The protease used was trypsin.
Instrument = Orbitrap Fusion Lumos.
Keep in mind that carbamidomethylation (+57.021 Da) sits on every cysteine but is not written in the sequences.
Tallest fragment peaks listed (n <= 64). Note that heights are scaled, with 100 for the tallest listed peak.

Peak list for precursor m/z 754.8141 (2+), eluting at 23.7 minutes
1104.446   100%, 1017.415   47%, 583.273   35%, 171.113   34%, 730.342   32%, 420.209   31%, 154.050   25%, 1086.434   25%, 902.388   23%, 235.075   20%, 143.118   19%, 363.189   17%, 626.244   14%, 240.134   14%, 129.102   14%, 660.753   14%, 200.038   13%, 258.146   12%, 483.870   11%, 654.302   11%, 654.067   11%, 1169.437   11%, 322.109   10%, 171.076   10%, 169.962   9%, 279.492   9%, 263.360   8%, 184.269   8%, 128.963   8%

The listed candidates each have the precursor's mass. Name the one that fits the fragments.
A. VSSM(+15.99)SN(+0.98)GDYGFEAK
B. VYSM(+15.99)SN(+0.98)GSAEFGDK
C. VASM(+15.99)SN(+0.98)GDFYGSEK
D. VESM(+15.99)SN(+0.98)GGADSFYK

C

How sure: 99%
Fragment matches:
363.189 → y(3)
420.209 → y(4)
583.273 → y(5)
730.342 → y(6)
902.388 → y(8)
1017.415 → y(9)
1104.446 → y(10)
626.244 → y(11)^2
171.113 → b(2)
258.146 → b(3)
129.102 → y(1)-H2O
1086.434 → y(10)-H2O
660.753 → y(12)-H2O^2
240.134 → b(3)-H2O
143.118 → a(2)
235.075 → internal SM(+15.99)
322.109 → internal SM(+15.99)S